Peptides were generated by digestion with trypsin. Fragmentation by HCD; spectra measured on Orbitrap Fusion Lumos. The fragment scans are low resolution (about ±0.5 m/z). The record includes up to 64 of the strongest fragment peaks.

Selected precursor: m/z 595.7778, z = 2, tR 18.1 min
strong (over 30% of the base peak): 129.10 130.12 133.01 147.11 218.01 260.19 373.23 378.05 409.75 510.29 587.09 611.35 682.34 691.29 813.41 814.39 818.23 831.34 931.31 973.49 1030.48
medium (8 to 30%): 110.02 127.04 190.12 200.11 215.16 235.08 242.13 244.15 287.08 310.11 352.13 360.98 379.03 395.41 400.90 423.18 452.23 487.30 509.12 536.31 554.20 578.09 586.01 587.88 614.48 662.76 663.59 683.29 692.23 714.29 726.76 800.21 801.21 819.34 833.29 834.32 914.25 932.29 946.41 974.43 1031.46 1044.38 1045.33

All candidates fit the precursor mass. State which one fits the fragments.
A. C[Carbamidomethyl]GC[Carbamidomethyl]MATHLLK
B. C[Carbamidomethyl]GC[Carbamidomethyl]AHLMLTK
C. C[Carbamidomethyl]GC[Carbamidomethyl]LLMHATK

A

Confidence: near certain
Identified fragments:
147.11 y1
260.19 y2
373.23 y3
510.29 y4
611.35 y5
682.34 y6
813.41 y7
973.49 y8
487.30 y8++
1030.48 y9
218.01 b2
378.05 b3
509.12 b4
818.23 b7
409.75 b7++
931.31 b8
1044.38 b9
129.10 y1-H2O
242.13 y2-H2O
200.11 b2-H2O
800.21 b7-H2O
133.01 a1
190.12 a2
587.09 parent-H2O++
110.02 Imm-H
379.03 b3 isotope
683.29 y6 isotope
814.39 y7 isotope
819.34 b7 isotope
932.29 b8 isotope
974.43 y8 isotope
1031.46 y9 isotope
1045.33 b9 isotope